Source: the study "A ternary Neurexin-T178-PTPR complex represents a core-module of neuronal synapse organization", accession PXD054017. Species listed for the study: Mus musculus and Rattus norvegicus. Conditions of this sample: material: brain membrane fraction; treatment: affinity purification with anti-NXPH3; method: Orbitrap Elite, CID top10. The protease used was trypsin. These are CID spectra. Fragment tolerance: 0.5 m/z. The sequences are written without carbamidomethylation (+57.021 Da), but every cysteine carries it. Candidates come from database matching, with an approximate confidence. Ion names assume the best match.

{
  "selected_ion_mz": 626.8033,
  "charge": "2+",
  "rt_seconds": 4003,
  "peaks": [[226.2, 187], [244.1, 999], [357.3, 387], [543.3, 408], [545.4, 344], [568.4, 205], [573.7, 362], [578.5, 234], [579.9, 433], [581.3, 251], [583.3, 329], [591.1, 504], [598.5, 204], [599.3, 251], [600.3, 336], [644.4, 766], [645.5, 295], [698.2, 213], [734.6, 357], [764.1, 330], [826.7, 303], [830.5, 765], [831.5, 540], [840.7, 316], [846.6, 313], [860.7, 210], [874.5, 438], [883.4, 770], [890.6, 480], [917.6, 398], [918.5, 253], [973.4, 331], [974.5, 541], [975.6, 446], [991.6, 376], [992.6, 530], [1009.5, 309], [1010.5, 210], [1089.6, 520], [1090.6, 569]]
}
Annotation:
y2 +PK: 244.1
y3 +L: 357.3
y4 +W: 543.3
y5 +T: 644.4
y6 +W: 830.5
y7 +S: 917.6
y8 +G: 974.5
y9 +D: 1089.6
y9²⁺: 545.4
b8: 1009.5
y2-H2O: 226.2
a5: 581.3
y5+i: 645.5
y7+i: 918.5
b8+i: 1010.5
Leading candidate: YDGSWTWLPK (99%)
Modifications: none; Precursor mass error: -0.3 ppm; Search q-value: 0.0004; Observed mass: 1251.592 Da